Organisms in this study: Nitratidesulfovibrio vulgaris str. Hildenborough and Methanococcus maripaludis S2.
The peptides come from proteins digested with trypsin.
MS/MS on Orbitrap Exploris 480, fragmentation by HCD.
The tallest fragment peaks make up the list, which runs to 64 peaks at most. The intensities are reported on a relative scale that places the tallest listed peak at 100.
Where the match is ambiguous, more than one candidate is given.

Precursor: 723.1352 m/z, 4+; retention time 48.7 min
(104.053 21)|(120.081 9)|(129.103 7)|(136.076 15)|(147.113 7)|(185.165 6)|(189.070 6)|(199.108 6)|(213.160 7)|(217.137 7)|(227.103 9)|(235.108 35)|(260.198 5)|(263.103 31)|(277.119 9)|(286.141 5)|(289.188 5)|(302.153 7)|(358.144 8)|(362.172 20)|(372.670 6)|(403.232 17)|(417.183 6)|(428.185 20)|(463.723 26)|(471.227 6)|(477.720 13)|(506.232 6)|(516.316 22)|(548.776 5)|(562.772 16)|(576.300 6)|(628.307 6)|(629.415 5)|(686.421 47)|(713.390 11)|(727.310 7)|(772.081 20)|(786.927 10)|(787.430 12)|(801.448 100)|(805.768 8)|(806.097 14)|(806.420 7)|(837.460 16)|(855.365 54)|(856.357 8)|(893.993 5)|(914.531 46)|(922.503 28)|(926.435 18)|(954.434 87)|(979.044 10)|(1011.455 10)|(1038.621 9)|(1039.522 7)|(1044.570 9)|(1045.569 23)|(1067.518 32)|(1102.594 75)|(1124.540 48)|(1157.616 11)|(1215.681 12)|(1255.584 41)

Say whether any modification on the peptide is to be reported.
No modifications to list.

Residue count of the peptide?
25 residues long.

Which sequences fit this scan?
DFVITPEMIGLTFGIYNGKEFKEIK
Match probability: 99%

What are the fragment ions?
M immonium at 104.053, F immonium at 120.081, y1-H2O at 129.103, Y immonium at 136.076, y1 at 147.113, a2 at 235.108, y2 at 260.198, b2 at 263.103, internal-MIG at 302.153, internal-PEM at 358.144, b3 at 362.172, internal-PEMI at 471.227, b5 at 576.300, y12++ at 713.390, y20+++ at 772.081, y13++ at 786.927, y13++ iso1 at 787.430, y21+++ at 805.768, y21+++ iso1 at 806.097, y14++ at 837.460, y15++ at 893.993, y16++ at 922.503, y17++ at 979.044, y18++ at 1044.570, y20++ at 1157.616
Another precursor seems to contribute: YYRDEQVIGMIDGILNAAK [z=3] - y3 at 289.188, y4 at 403.232, y5 at 516.316, y7 at 686.421, b5 at 727.310, y8 at 801.448, b6 at 855.365, y9 at 914.531, b7 at 954.434, y10 at 1045.569, b8 at 1067.518, y11 at 1102.594, b9 at 1124.540, y12 at 1215.681, b10 at 1255.584